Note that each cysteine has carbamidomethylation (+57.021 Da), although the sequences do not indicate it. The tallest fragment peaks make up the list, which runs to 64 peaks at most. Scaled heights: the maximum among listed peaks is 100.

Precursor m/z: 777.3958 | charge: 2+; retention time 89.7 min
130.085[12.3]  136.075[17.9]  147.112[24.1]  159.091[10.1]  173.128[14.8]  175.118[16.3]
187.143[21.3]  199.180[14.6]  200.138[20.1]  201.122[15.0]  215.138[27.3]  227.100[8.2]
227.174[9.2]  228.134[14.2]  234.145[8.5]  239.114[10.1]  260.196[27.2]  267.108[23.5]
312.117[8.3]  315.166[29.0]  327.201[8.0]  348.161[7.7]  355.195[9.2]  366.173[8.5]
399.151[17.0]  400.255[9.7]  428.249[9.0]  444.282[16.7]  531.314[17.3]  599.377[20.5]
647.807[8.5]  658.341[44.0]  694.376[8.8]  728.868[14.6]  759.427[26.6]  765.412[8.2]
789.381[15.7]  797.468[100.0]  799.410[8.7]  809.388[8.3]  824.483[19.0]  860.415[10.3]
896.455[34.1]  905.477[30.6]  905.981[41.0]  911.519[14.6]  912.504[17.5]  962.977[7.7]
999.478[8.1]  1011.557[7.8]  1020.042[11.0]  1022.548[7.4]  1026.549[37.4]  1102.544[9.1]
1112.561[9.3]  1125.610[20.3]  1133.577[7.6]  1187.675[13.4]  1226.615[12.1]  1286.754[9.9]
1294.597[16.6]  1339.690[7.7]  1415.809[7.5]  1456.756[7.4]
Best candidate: PPEKELAMPGEDLK, probability 0.99
Mods: none; Molecular formula: C68H112N16O23S; Error: -2.3 ppm; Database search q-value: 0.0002; Protein match: Elongation factor Tu, mitochondrial (TUFM, P49411); Location: 395-408; Taxon: Homo sapiens; Cleavage: one end was not made by the enzyme; Order not fixed by the main ion series: P2-K4, E5-L6, P9-D12
Peak assignments: [(130.085, "y1-17"), (147.112, "y1"), (260.196, "y2"), (355.195, "int PEK"), (399.151, "int PGED"), (647.807, "b12^2"), (658.341, "y6"), (694.376, "b6"), (728.868, "y13^2"), (765.412, "b7"), (789.381, "y7"), (860.415, "y8"), (896.455, "b8"), (1102.544, "y10"), (1294.597, "b12")]

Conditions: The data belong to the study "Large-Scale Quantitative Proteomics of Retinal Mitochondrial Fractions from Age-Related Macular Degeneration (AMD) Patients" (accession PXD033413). In terms of species, the sample is from Homo sapiens. The sample: material: retinal pigment epithelium, organelle-enriched fraction; clinical group: early AMD (Minnesota Grading System stage 2). Proteolytic enzyme: trypsin. The peptides were measured on Orbitrap Fusion Lumos.